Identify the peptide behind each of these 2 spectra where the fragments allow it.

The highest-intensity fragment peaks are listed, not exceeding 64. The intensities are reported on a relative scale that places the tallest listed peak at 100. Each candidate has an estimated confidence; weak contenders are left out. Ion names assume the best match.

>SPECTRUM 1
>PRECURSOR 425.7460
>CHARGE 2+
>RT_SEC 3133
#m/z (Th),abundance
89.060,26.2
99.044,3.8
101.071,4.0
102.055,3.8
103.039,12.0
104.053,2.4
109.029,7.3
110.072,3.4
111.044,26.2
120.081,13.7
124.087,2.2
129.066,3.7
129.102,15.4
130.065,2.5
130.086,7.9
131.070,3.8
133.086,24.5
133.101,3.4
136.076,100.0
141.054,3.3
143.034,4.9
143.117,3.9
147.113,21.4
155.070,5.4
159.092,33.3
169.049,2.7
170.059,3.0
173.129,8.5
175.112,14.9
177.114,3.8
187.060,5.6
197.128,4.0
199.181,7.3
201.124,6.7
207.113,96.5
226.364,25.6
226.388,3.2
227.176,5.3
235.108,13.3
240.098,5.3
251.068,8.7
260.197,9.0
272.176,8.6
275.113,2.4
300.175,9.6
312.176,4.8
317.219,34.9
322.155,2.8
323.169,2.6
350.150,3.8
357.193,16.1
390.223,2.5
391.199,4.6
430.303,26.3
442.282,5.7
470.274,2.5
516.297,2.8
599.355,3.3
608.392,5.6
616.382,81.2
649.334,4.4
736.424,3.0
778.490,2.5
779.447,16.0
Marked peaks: y1 +K (147.113), y2 +L (260.197), y3 +G (317.219), y4 +L (430.303), y5 +W (616.382), y6 +Y (779.447), y6++ (390.223), b2 +AY (235.108), y1-H2O (129.102), y1-NH3 (130.086), y5-NH3 (599.355), a2 (207.113), internal YW-CO (322.155), internal YW (350.150), internal WLG (357.193), internal WLGL (470.274), immonium Y (136.076), immonium W (159.092)
Possible peptides:
* AYWLGLK | very high
Chemical formula: C43H63N9O9
Taxon: Homo sapiens

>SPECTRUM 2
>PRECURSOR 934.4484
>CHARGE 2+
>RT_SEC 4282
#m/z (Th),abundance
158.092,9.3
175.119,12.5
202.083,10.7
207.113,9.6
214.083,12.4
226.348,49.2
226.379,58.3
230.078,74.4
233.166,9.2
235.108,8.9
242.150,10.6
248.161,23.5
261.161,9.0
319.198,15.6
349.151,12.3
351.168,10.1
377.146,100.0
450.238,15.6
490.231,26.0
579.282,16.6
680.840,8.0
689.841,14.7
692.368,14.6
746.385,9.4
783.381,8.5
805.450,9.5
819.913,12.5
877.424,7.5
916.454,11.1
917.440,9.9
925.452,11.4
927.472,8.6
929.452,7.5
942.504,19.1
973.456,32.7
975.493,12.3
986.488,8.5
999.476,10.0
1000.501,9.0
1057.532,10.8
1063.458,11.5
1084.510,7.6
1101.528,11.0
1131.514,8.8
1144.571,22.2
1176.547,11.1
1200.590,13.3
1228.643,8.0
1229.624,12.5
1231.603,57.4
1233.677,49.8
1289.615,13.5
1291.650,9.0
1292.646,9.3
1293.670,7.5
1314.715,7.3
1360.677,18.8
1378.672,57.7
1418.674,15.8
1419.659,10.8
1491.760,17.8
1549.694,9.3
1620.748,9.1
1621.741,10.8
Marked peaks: y2 +TK (248.161), y3 +A (319.198), y4 +M (450.238), y5 +E (579.282), y6 +I (692.368), y7 +L (805.450), y8 +H (942.504), y9 +D (1057.532), y10 +S (1144.571), y11 +S (1231.603), y12 +F (1378.672), y12++ (689.841), y13 +L (1491.760), y13++ (746.385), y14++ +F (819.913), y15++ +D (877.424), b2 +[Carbamidomethyl]-GD (230.078), b3 +F (377.146), b4 +L (490.231), b9 (1063.458), b10 +L (1176.547), b11 +I (1289.615), b12 +E (1418.674), b13 +M (1549.694), b14 +A (1620.748), y12-H2O (1360.677), y12-H2O++ (680.840), a2 (202.083), a3 (349.151), precursor-H2O++ (925.452), internal FS-CO (207.113), internal FL-CO (233.166), internal FS (235.108), internal FL (261.161), b14 iso1 (1621.741)
Possible peptides:
* [Carbamidomethyl]-GDFLFSSDHLIEMATK | moderate

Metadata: Source organism: Homo sapiens. Sample details: strain: MCF7; material: cells; extract: pan-14-3-3 immunoprecipitation. Peptides were produced with trypsin as the protease. Spectra from Orbitrap Exploris 480, fragmentation method HCD.